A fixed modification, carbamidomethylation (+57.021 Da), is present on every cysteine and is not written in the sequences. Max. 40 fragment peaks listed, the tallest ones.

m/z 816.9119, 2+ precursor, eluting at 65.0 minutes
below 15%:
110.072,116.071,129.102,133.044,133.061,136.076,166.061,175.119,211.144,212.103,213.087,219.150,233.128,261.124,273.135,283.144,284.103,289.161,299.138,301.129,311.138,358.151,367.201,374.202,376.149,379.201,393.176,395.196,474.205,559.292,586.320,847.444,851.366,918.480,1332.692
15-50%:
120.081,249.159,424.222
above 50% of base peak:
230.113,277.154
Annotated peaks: 175.119 (y1 +R); 289.161 (y2 +N); 1332.692 (y12); 301.129 (b2 +YH); 358.151 (b3 +G); 273.135 (a2); 110.072 (imm. H); 120.081 (imm. F); 136.076 (imm. Y)
Proposed peptide: YHGLGNDFILVDNR (very likely)
Molecular formula: C73H109N21O22 | Calculated monoisotopic mass: 1631.8056 Da | Precursor error: +2.2 ppm | Matched intensity: 14% | Measured neutral mass: 1631.809 Da

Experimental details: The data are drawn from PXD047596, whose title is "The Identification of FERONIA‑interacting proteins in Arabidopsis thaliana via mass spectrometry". organism=Arabidopsis thaliana. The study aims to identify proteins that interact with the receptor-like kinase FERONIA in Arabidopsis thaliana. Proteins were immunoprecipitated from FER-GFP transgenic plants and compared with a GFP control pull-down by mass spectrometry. The peptides come from proteins digested with trypsin. Spectra were recorded on Q Exactive HF-X using HCD fragmentation.